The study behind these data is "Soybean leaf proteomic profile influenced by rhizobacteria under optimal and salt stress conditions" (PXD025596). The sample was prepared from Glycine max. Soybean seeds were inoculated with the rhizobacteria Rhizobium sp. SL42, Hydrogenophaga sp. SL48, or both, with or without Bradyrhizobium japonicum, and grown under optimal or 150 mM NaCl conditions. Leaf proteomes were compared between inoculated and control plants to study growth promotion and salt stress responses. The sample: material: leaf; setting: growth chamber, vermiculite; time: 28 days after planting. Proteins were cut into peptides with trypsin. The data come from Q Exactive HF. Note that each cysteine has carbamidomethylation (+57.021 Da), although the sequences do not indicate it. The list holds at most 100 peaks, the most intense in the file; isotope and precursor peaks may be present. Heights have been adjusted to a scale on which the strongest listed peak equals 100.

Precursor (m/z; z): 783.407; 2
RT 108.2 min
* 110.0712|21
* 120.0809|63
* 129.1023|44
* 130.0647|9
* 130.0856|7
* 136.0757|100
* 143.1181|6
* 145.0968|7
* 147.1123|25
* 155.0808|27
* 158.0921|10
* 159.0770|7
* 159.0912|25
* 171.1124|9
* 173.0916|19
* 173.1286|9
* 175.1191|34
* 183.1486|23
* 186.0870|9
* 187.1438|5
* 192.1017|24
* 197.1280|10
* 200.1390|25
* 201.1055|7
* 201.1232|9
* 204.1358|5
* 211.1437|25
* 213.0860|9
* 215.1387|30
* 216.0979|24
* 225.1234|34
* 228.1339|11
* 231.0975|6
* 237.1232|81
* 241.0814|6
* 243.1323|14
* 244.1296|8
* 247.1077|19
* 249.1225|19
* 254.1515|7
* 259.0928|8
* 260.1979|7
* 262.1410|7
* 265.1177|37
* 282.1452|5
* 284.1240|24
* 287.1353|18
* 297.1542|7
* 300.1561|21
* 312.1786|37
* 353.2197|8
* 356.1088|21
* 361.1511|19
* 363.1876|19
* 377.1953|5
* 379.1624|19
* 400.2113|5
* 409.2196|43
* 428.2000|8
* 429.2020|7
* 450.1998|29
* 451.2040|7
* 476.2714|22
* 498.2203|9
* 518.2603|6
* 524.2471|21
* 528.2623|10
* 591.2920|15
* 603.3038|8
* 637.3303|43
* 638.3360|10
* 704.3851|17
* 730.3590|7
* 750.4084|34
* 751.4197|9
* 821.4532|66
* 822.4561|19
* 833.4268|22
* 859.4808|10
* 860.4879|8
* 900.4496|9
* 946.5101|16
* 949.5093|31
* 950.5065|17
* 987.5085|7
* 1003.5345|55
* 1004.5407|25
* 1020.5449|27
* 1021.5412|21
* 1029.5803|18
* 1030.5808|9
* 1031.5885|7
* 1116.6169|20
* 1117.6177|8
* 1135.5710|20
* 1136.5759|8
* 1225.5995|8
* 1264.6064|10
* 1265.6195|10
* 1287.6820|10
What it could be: {"YTNALGLELDLTDK": "99%"}
Formula: C69H112N16O25
Share of listed intensity explained: 35%
Bond coverage: 11 of 13
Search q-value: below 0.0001
Precursor neutral mass: 1564.799 Da
Peaks accounted for: y1 (147.1123), y2 (262.1410), y3 (363.1876), y4 (476.2714), y6 (704.3851), y7 (833.4268), y8 (946.5101), y9 (1003.5345), y10 (1116.6169), b2 (265.1177), b3 (379.1624), b4 (450.1998), y1-H2O (129.1023), y1-NH3 (130.0856), y2-H2O (244.1296), b2-H2O (247.1077), b3-H2O (361.1511), a2 (237.1232), internal-GLE-H2O (282.1452), internal-TNA (287.1353), internal-GLE (300.1561), imm Y (136.0757), b4 iso1 (451.2040), y9 iso1 (1004.5407), y10 iso1 (1117.6177)
Probably co-isolated: ATEEDAQAIIDSFR/2 at m/z 783.37, with b2 (173.0916), y1 (175.1191), y3 (409.2196), y4 (524.2471), y5 (637.3303), y7 (821.4532), y8 (949.5093), y9 (1020.5449), y10 (1135.5710)